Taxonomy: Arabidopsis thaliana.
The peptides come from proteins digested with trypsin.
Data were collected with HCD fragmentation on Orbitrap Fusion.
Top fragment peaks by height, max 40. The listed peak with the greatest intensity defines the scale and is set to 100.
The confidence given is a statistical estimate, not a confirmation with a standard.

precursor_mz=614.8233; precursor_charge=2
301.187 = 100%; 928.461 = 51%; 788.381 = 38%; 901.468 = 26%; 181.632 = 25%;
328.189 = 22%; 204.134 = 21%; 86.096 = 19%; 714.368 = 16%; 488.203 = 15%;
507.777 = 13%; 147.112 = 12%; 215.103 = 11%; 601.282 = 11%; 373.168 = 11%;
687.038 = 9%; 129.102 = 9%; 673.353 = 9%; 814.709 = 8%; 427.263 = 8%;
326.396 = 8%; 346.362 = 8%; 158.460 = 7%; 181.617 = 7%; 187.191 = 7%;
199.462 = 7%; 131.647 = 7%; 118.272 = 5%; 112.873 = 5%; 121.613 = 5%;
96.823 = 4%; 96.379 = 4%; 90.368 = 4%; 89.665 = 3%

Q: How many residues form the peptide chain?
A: The peptide is 11 residues long.

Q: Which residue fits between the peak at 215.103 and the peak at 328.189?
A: That is a gap of 113.086, so it matches leucine or isoleucine (L/I) (residue mass 113.084).

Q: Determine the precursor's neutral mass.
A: 1227.632 Da, where the mass equals 2 times (m/z − 1.00728).

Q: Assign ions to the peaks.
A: 147.112 [y1]; 204.134 [y2]; 301.187 [y3]; 673.353 [y6]; 788.381 [y7]; 901.468 [y8]; 507.777 [y9(2+)]; 215.103 [b2]; 328.189 [b3]; 928.461 [b8]; 129.102 [y1-H2O]; 488.203 [int DKED]; 86.096 [Imm-L/I]

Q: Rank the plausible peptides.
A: VDIIDKEDPGK (prob. 0.99)

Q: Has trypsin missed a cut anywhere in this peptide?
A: The chain stayed uncut after K6, which makes 1.

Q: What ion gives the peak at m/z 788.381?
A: m/z 788.381, ion y7, the last 7 residues (DKEDPGK), charge 1+.